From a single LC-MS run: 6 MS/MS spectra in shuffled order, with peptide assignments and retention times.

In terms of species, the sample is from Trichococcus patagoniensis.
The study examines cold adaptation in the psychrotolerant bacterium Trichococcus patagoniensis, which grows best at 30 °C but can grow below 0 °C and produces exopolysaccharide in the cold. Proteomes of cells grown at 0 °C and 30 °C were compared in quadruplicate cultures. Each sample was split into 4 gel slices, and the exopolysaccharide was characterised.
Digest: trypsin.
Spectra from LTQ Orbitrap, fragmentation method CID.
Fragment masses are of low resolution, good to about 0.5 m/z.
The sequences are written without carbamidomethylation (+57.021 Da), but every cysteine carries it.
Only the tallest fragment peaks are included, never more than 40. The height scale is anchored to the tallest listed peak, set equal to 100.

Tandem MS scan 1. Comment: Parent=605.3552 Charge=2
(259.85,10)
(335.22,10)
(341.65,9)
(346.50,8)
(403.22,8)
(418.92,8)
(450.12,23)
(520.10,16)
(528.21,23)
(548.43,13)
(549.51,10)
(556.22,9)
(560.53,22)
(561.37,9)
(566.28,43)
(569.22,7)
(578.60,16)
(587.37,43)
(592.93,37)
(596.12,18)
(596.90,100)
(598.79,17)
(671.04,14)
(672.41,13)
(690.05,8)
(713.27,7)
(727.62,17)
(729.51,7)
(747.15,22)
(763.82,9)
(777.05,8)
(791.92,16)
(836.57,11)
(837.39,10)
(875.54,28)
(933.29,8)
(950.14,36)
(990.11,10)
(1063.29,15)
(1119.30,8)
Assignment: NGYKNIFILK
Confidence: 0.99
Alternatives: n/a
Peaks accounted for:
m/z 259.85: y(2)+
m/z 418.92: b(7)++
m/z 520.10: y(4)+
m/z 548.43: y(9)++
m/z 596.12: parent-H2O++
m/z 596.90: parent-NH3++
m/z 690.05: b(6)+
m/z 747.15: y(6)+
m/z 875.54: y(7)+
m/z 933.29: b(8)-NH3+
m/z 950.14: b(8)+
m/z 1063.29: b(9)+
Elution time: 33.9 minutes

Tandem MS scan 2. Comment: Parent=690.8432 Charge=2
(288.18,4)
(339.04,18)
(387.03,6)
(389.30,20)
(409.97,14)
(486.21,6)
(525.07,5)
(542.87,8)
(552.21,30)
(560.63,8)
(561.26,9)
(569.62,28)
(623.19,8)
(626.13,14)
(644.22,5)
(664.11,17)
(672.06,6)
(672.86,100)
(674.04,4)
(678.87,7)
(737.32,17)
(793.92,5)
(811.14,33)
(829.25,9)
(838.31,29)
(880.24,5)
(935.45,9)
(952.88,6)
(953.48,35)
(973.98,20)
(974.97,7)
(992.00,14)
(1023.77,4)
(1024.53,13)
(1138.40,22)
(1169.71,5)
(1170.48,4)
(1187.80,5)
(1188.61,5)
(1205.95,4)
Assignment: EINADTNAYTLR
Confidence: 0.99
Alternatives: n/a
Peaks accounted for:
m/z 288.18: y(2)+
m/z 339.04: b(3)-H2O+
m/z 389.30: y(3)+
m/z 409.97: b(4)-H2O+
m/z 525.07: b(5)-H2O+
m/z 552.21: y(4)+
m/z 560.63: y(10)-H2O++
m/z 569.62: y(10)++
m/z 623.19: y(5)+
m/z 626.13: b(6)-H2O+ or y(11)++
m/z 644.22: b(6)+
m/z 737.32: y(6)+
m/z 811.14: b(8)-H2O+
m/z 829.25: b(8)+
m/z 838.31: y(7)+
m/z 935.45: y(8)-H2O+
m/z 953.48: y(8)+
m/z 1024.53: y(9)+
m/z 1138.40: y(10)+
Elution time: 23.2 minutes

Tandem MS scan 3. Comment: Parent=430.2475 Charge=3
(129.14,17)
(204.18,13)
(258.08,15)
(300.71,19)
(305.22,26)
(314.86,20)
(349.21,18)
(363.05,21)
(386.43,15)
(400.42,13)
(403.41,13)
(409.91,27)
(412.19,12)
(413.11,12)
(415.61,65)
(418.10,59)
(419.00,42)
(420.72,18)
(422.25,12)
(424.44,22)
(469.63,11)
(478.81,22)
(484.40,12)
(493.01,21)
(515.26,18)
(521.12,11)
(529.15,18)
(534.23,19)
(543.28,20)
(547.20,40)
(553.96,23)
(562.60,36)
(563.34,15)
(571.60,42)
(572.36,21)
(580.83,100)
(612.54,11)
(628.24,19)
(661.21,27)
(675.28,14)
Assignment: TRKELNELTGK
Confidence: 0.99
Alternatives: n/a
Peaks accounted for:
m/z 258.08: b(2)+
m/z 305.22: y(3)+
m/z 314.86: b(5)++
m/z 418.10: y(4)+
m/z 424.44: parent-H2O+++
m/z 493.01: b(8)++
m/z 515.26: b(4)+
m/z 534.23: b(9)-H2O++
m/z 543.28: b(9)++
m/z 547.20: y(5)+
m/z 571.60: b(10)++
m/z 628.24: b(5)+
m/z 661.21: y(6)+
Elution time: 13.9 minutes

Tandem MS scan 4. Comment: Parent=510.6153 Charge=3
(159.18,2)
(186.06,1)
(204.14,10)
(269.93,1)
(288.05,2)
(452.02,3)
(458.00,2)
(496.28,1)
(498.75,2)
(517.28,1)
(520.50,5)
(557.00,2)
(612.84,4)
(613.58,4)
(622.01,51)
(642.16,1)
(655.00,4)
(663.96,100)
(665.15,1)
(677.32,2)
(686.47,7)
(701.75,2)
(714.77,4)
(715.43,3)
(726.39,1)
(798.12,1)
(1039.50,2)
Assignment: TGEPTRVGSKVVDGK
Confidence: 0.99
Alternatives: n/a
Peaks accounted for:
m/z 204.14: y(2)+
m/z 288.05: b(3)+
m/z 517.28: y(5)+
m/z 557.00: b(11)++
m/z 612.84: y(12)-H2O++
m/z 622.01: y(12)++
m/z 655.00: b(13)-H2O++
m/z 663.96: b(13)++
m/z 677.32: y(13)-H2O++
m/z 686.47: y(13)++
m/z 714.77: y(14)++
Elution time: 11.1 minutes

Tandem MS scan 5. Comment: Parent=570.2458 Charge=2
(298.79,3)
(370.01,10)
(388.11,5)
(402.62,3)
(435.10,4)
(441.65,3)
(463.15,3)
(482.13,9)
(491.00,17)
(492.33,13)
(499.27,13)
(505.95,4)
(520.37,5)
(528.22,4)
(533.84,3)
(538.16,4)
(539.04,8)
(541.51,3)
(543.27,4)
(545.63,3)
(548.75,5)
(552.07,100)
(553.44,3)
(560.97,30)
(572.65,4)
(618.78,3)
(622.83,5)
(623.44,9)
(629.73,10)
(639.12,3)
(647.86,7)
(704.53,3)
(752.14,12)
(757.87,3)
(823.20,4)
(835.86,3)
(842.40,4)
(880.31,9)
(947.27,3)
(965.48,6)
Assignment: GTTGAEMGMER
Confidence: 0.99
Alternatives: n/a
Peaks accounted for:
m/z 370.01: b(5)-H2O+
m/z 388.11: b(5)+
m/z 435.10: y(3)+
m/z 482.13: y(9)-H2O++
m/z 491.00: y(9)++
m/z 492.33: y(4)+
m/z 499.27: b(6)-H2O+
m/z 560.97: parent-H2O++
m/z 623.44: y(5)+
m/z 752.14: y(6)+
m/z 823.20: y(7)+
m/z 880.31: y(8)+
m/z 947.27: b(10)-H2O+
m/z 965.48: b(10)+
Elution time: 14.9 minutes

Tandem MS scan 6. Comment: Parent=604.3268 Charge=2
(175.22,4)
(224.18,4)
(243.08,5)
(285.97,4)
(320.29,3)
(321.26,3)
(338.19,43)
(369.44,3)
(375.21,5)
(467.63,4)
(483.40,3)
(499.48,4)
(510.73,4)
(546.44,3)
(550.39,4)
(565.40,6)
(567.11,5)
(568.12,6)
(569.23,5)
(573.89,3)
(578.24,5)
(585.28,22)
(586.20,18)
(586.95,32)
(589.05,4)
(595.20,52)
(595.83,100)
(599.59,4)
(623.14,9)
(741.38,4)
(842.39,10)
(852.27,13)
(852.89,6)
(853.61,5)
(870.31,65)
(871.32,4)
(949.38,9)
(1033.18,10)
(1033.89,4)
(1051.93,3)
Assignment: QLLTEREYR
Confidence: 0.99
Alternatives: n/a
Peaks accounted for:
m/z 175.22: y(1)+
m/z 224.18: b(2)-H2O+
m/z 338.19: y(2)+
m/z 568.12: b(5)-NH3+
m/z 585.28: b(5)+
m/z 595.20: parent-H2O++
m/z 623.14: y(4)+
m/z 741.38: b(6)+
m/z 842.39: a(7)+
m/z 852.27: b(7)-H2O+
m/z 870.31: b(7)+
m/z 871.32: b(7)+ M+1
m/z 949.38: y(7)-NH3+
Elution time: 17.9 minutes